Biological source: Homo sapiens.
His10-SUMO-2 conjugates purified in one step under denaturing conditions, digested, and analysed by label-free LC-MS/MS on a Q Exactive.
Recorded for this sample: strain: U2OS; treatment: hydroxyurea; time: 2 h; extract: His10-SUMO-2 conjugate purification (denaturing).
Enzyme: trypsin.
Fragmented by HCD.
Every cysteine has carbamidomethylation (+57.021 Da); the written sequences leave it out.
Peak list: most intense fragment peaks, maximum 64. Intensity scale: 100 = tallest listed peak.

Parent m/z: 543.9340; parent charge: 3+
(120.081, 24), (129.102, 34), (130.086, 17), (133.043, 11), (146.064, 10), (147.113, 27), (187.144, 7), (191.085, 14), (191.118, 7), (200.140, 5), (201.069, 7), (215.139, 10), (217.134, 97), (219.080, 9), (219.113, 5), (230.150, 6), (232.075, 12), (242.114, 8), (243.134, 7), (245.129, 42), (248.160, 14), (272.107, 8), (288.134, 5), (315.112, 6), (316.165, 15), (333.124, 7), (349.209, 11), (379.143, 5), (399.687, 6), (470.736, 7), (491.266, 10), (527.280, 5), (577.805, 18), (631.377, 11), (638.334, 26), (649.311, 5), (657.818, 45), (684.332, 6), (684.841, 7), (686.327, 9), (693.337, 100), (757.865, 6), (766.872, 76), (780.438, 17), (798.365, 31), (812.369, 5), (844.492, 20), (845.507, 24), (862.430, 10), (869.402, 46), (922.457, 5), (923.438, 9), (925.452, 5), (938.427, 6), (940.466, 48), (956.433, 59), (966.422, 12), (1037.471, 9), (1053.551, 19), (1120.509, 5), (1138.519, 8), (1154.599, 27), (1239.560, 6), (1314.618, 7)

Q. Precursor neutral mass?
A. 1628.780 Da, from (m/z − 1.00728) × 3.

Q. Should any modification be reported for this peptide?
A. No, none.

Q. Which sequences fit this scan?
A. PFACTICGRAFTTK
Confidence: 99%
Competing matches: n/a

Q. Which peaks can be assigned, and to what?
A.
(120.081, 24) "imm(F)", (129.102, 34) "y1-18", (130.086, 17) "y1-17", (133.043, 11) "imm(C(cam))", (146.064, 10) "unassigned", (147.113, 27) "y1", (187.144, 7) "int. TI-28", (191.085, 14) "unassigned", (191.118, 7) "int. FA-28", (200.140, 5) "unassigned", (201.069, 7) "unassigned", (215.139, 10) "int. TI", (217.134, 97) "a2", (219.080, 9) "unassigned", (219.113, 5) "int. FA", (230.150, 6) "y2-18", (232.075, 12) "int. AC", (242.114, 8) "unassigned", (243.134, 7) "unassigned", (245.129, 42) "b2", (248.160, 14) "y2", (272.107, 8) "unassigned", (288.134, 5) "unassigned", (315.112, 6) "int. ACT-18", (316.165, 15) "b3", (333.124, 7) "int. ACT", (349.209, 11) "y3", (379.143, 5) "int. FAC", (399.687, 6) "unassigned", (470.736, 7) "y8^2", (491.266, 10) "unassigned", (527.280, 5) "y9^2", (577.805, 18) "y10^2", (631.377, 11) "unassigned", (638.334, 26) "unassigned", (649.311, 5) "y11-17^2", (657.818, 45) "y11^2", (684.332, 6) "y12-18^2", (684.841, 7) "unassigned", (686.327, 9) "unassigned", (693.337, 100) "y12^2", (757.865, 6) "y13-18^2", (766.872, 76) "y13^2", (780.438, 17) "y7", (798.365, 31) "unassigned", (812.369, 5) "unassigned", (844.492, 20) "unassigned", (845.507, 24) "unassigned", (862.430, 10) "unassigned", (869.402, 46) "unassigned", (922.457, 5) "y8-18", (923.438, 9) "y8-17", (925.452, 5) "unassigned", (938.427, 6) "unassigned", (940.466, 48) "y8", (956.433, 59) "unassigned", (966.422, 12) "unassigned", (1037.471, 9) "unassigned", (1053.551, 19) "y9", (1120.509, 5) "unassigned", (1138.519, 8) "unassigned", (1154.599, 27) "y10", (1239.560, 6) "unassigned", (1314.618, 7) "y11"
Another precursor seems to contribute: MSACFCLAK [z=2] - b2 219.080, y4 491.266, y5 638.334, y6 798.365, y7 869.402, y8 956.433